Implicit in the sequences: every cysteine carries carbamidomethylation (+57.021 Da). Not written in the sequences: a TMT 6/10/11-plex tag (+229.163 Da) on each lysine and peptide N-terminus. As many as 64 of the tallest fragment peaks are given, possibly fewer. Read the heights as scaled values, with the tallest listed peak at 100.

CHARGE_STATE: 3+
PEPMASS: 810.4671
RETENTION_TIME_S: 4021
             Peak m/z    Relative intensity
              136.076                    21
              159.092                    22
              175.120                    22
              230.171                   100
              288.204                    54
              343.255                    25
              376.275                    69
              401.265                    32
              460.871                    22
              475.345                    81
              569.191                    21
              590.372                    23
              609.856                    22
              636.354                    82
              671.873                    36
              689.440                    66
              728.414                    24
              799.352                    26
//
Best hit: VKDGPGGSDALWVVDVK
Match confidence: 0.99
Also possible: nothing close
PTMs: only the fixed ones
Elemental formula: C102[13C]12H184N23[15N]3O31
Calculated monoisotopic mass: 2428.3934 Da
Error: -5.7 ppm
Species: Danio rerio
Fragment assignments:
- cleaved tag, 230.171
- b9++, 636.354
- y2, 475.345
- y1, 376.275
- y4, 689.440
- b10++, 671.873
- b3++, 401.265
- b11++, 728.414
- y3, 590.372
- imm. W, 159.092

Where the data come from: The sample was sourced from Danio rerio. The sample: material: liver; time: 21 days exposure. Digestion protease: trypsin. Analysis was carried out on Q Exactive.